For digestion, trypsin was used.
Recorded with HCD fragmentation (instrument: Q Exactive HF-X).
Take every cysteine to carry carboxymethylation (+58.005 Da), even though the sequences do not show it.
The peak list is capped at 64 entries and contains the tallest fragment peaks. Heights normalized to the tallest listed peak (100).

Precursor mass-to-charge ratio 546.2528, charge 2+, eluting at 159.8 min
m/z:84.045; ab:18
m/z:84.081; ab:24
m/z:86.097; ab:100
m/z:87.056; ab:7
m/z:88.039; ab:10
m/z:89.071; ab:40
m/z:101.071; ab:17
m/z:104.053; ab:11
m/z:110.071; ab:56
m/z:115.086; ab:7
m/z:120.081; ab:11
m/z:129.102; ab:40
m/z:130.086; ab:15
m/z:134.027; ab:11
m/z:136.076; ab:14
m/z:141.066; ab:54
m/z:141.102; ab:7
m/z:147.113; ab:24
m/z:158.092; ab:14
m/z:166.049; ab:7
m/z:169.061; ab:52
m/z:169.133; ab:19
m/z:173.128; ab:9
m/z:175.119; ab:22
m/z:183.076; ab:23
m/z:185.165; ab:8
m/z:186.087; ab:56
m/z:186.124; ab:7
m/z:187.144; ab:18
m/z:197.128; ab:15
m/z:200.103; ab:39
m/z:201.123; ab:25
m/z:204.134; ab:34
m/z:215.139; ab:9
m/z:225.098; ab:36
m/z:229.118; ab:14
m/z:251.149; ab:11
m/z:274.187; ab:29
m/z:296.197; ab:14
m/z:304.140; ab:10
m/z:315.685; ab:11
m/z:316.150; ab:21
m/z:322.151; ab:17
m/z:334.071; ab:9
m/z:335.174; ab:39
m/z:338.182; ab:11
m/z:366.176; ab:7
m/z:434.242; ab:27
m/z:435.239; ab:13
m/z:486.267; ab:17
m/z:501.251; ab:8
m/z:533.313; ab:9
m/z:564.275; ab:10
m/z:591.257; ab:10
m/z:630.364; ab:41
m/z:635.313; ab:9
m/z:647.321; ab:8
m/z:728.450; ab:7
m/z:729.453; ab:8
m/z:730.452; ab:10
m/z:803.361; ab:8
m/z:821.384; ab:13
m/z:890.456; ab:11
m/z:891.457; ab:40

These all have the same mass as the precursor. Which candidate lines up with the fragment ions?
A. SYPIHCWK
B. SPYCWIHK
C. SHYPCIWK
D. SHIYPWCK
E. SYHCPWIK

SHIYPWCK, candidate D. Matching b and y ions: 1 for A, 1 for B, 2 for C, 5 for D and 1 for E.

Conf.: strong, 95%
What each peak is: 84.081 immonium K-NH3 | 86.097 immonium L/I | 110.071 immonium H | 129.102 y1-H2O | 130.086 y1-NH3 | 136.076 immonium Y | 147.113 y1 | 225.098 b2 | 338.182 b3 | 501.251 b4 | 591.257 y4